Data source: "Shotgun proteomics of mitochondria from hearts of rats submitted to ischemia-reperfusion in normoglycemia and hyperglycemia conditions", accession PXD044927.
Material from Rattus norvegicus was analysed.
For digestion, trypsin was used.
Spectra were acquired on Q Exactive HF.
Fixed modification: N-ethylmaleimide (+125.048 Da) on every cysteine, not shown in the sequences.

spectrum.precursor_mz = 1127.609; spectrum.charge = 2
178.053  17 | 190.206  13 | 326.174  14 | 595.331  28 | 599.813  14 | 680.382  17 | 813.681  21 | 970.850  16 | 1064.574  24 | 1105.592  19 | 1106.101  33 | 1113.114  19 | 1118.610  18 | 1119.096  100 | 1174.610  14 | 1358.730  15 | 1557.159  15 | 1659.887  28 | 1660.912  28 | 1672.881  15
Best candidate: RAPAAQPPATAAAPSAVGSPAAAPR 0.60
Measured neutral mass: 2253.203 Da
Fragment assignments:
595.33: b6
1118.61: prec-H2O^2
1119.10: prec-NH3^2
1358.73: b15
1659.89: y19
1672.88: b19